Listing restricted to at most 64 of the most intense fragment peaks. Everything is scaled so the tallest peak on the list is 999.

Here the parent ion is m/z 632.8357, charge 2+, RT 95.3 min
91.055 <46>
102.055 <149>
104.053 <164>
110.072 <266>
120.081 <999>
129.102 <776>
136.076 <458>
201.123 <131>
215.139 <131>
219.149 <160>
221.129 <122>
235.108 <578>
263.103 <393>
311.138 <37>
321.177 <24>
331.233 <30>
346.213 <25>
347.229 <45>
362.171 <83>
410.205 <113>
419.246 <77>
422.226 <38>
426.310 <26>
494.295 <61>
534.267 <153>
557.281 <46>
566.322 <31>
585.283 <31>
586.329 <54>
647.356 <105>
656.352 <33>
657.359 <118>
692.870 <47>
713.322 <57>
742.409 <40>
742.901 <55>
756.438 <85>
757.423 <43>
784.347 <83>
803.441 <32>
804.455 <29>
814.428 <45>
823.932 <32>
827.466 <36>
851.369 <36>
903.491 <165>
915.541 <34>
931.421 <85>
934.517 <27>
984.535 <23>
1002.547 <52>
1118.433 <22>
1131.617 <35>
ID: DFVFVYFVTK
Match confidence: 0.99
Molecular formula: C65H89N11O15 | Intensity explained: 64% | Backbone bonds with an ion: 6 of 9 | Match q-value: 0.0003 | Protein match: E3 ubiquitin-protein ligase RNF213 (Rnf213, E9Q555) | Protein positions: 3369-3378 | Species: Mus musculus | Neutral mass: 1263.657 Da
Assigned peaks:
immonium F	120.08
y(1)-H2O	129.10
a(2)	235.11
immonium Y	136.08
b(2)	263.10
y(7)	903.49
int VT	201.12
y(5)	657.36
int FVY	410.21
y(6)	756.44
b(3)	362.17
y(4)	494.30
y(8)	1002.55
y(3)	347.23
int YF	311.14
y(9)-H2O	1131.62
y(9)-H2O^2+	566.32
int VFV	346.21

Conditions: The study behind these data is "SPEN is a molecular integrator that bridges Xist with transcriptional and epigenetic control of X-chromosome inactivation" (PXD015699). The origin of the sample is Mus musculus. Conditions of this sample: material: nuclear extract; extract: GFP-trap immunoprecipitate. The proteins were cleaved with trypsin. MS/MS on Q Exactive HF-X, fragmentation by HCD.